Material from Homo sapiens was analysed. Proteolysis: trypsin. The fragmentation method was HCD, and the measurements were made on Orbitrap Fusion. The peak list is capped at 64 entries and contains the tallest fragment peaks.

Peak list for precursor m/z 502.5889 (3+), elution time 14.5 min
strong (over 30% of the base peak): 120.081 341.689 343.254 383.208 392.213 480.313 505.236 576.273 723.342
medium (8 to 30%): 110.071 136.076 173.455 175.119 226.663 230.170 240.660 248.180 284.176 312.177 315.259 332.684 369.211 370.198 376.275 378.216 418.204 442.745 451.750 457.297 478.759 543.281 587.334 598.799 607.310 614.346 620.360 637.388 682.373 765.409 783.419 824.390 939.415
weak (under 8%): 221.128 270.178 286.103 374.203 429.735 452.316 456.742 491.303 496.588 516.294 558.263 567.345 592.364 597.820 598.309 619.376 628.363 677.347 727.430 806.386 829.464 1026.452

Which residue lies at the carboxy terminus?
Arginine, symbol R.

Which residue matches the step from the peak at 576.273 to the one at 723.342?
A difference of 147.069 is observed; it matches phenylalanine (F), residue mass 147.068.

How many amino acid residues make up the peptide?
It has 12 residues.

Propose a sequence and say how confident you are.
1. [TMT6plex]-IHSDTFASGGER, confident, 99%

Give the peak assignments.
175.119,y1
418.204,y4
505.236,y5
576.273,y6
723.342,y7
824.390,y8
939.415,y9
1026.452,y10
343.254,b1
480.313,b2
240.660,b2^2+
567.345,b3
284.176,b3^2+
682.373,b4
341.689,b4^2+
783.419,b5
392.213,b5^2+
558.263,y6-18
806.386,y8-18
332.684,b4-18^2+
765.409,b5-18
383.208,b5-18^2+
456.742,b6-18^2+
315.259,a1
452.316,a2
496.588,p-18^3+
110.071,imm H
120.081,imm F
230.170,intact tag

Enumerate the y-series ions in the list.
y1, y4, y5, y6, y7, y8, y9 and y10.